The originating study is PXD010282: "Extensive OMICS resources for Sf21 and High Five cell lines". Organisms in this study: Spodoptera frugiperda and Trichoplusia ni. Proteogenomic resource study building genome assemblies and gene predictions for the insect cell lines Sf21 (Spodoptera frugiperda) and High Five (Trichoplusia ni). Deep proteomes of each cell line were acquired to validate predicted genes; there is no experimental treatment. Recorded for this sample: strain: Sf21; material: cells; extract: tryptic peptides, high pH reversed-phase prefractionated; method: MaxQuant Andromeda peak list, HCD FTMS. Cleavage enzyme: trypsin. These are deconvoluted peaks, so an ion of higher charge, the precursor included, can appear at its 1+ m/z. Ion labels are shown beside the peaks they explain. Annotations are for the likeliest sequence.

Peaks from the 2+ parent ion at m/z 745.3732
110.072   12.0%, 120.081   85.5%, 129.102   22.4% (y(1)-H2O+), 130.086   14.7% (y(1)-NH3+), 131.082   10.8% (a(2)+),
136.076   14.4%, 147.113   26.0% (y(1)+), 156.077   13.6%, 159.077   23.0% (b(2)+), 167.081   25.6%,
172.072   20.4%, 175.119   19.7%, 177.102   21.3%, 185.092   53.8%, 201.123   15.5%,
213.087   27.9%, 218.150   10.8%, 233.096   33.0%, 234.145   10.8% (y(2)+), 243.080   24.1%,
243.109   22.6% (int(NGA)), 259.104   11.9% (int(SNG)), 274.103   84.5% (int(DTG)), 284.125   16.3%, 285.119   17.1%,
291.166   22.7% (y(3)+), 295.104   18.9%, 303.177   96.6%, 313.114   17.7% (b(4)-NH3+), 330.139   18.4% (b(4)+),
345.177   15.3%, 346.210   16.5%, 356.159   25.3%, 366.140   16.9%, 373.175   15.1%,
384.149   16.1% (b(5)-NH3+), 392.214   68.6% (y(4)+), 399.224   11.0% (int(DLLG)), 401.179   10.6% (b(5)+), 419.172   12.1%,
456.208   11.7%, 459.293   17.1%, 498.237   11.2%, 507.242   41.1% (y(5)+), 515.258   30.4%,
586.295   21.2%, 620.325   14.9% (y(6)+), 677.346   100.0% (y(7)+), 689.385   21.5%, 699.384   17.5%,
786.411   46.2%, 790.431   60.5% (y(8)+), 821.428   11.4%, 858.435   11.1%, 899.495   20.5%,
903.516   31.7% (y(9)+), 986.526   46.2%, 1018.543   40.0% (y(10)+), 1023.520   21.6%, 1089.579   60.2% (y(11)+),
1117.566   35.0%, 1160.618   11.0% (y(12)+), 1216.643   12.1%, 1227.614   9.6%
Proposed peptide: ASNGAADLLGLDTGSK 0.90
Mods: none | Elemental formula: C61H104N18O25 | Calculated mass: 1488.7420 Da | Explained intensity: 44% | Residues the ladder does not order: A1-S2, N3-G4